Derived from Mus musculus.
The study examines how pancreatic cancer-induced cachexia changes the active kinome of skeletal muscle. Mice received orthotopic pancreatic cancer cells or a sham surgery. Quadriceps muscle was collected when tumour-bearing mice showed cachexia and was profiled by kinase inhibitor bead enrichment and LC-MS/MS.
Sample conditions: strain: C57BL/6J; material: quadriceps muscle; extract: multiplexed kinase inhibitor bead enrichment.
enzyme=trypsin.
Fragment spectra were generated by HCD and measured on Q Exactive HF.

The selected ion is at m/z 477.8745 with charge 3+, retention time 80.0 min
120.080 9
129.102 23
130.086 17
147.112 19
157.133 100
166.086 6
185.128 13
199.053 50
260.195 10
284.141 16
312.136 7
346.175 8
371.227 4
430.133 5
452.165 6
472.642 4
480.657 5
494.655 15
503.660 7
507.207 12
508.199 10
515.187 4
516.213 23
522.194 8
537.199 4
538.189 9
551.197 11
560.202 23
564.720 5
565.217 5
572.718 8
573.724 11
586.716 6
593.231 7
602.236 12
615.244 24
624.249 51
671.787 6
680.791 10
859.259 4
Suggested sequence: AITDAAMMAEELK with a calcium ion in place of two protons (+37.947 Da); the site is not settled (very likely, 90%)
Measured neutral mass: 1430.602 Da
Matched peaks:
| m/z | ion |
|---|---|
| 129.102 | y1-H2O |
| 130.086 | y1-NH3 |
| 147.112 | y1 |
| 157.133 | a2 |
| 185.128 | b2 |
| 260.195 | y2 |
| 371.227 | y3-H2O |
| 507.207 | y9-H2O(2+) |
| 516.213 | y9(2+) |
| 564.720 | y10-H2O(2+) |
| 565.217 | y10-NH3(2+) |
| 573.724 | y10(2+) |
| 615.244 | y11-H2O(2+) |
| 624.249 | y11(2+) |
| 671.787 | y12-H2O(2+) |
| 680.791 | y12(2+) |